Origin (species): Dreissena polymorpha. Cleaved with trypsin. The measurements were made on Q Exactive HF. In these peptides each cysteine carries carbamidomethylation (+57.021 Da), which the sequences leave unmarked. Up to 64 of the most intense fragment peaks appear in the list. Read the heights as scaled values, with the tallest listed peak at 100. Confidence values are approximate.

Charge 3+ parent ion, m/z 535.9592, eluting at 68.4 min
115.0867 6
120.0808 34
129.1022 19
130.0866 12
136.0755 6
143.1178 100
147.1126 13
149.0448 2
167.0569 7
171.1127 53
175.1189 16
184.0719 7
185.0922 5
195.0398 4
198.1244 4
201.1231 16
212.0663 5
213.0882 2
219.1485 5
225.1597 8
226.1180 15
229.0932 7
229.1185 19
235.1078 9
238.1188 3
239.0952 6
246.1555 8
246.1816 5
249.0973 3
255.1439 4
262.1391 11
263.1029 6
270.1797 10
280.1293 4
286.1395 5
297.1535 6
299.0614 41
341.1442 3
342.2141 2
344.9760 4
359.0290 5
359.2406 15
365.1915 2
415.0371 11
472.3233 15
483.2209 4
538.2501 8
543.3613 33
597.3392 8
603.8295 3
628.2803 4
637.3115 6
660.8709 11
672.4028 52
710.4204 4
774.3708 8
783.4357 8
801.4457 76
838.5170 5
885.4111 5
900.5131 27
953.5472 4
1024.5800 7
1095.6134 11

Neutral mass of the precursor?
Neutral mass = 3 × (m/z − 1.00728) = 1604.856 Da.

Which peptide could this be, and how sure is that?
GLDPQAADKIGFFVK
Estimated probability: 0.99

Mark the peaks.
- a2+, 143.1178
- b2+, 171.1127
- Imm-F, 120.0808
- y1-H2O+, 129.1022
- y1+, 147.1126
- y1-NH3+, 130.0866
- y10+, 1095.6134
- y12++, 660.8709
- y5+, 597.3392
- y9+, 1024.5800
- internal PQA, 297.1535
- b3+, 286.1395
- y2+, 246.1816
- y7+, 838.5170
- y6+, 710.4204
- internal PQAAD, 483.2209
- y8+, 953.5472
- internal DPQ, 341.1442
- y11-NH3++, 603.8295
Probable second peptide in the scan: GLVEEALLAR, charge 2, m/z 535.81; its peaks: y1+ 175.1189, y2+ 246.1555, b3+ 270.1797, y3+ 359.2406, y4+ 472.3233, y5+ 543.3613, y6+ 672.4028, y7+ 801.4457, y8+ 900.5131